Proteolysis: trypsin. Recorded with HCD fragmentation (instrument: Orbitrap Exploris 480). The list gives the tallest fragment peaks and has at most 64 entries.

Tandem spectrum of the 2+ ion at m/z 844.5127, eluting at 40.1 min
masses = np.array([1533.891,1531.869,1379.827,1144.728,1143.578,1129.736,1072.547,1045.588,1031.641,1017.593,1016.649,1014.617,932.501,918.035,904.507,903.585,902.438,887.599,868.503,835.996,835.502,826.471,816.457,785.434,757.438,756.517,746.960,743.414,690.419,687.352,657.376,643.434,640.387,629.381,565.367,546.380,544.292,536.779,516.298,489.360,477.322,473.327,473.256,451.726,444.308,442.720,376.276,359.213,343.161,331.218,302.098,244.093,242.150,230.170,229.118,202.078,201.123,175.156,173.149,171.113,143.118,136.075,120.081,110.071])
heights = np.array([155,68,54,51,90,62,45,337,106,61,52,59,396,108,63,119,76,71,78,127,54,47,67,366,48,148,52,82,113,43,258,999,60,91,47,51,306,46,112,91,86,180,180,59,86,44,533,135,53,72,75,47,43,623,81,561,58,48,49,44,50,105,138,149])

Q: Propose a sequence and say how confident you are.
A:
1. (tmt)-ENAIQFLPGIK(tmt) - 99%

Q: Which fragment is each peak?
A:
m/z 120.081: immonium F
m/z 143.118: internal GI-28
m/z 171.113: internal GI
m/z 230.170: cleaved tag
m/z 242.150: internal IQ
m/z 331.218: a1
m/z 359.213: b1
m/z 376.276: y1
m/z 473.256: b2
m/z 489.360: y2
m/z 516.298: a3
m/z 544.292: b3
m/z 546.380: y3
m/z 629.381: a4
m/z 643.434: y4
m/z 657.376: b4
m/z 756.517: y5
m/z 757.438: a5
m/z 785.434: b5
m/z 835.502: p-18(2+)
m/z 835.996: p-17(2+)
m/z 903.585: y6
m/z 904.507: a6
m/z 932.501: b6
m/z 1014.617: y7-17
m/z 1017.593: a7
m/z 1031.641: y7
m/z 1045.588: b7
m/z 1144.728: y8

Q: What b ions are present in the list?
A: b1, b2, b3, b4, b5, b6 and b7.